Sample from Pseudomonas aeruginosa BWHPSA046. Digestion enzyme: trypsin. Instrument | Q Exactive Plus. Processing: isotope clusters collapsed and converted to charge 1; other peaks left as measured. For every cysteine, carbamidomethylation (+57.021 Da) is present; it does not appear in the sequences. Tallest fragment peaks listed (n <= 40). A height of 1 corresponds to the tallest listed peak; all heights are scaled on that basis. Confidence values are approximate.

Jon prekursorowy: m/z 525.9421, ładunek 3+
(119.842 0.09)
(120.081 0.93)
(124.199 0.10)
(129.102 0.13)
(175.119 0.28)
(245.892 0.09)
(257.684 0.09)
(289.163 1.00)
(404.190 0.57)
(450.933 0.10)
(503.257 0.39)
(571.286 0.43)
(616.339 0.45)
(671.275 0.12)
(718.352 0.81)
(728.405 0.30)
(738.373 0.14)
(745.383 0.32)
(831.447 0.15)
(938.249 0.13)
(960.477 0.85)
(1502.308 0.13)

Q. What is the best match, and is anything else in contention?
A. RLGDEFLELVDGGR, probability 99%

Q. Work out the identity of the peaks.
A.
289.163 → y3
120.081 → Imm-F
960.477 → b8
718.352 → b6
404.190 → y4
616.339 → y6
571.286 → b5
503.257 → y5
745.383 → y7
175.119 → y1

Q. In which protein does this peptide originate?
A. Uncharacterized protein (ALP65_03413, A0A3M5EAU2), residues 654 to 667 (other genes whose proteins hold it: 5).

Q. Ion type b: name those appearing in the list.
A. b5, b6 and b8.

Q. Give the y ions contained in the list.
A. y1, y3, y4, y5, y6 and y7.

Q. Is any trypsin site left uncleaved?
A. 1 left uncut: after R1.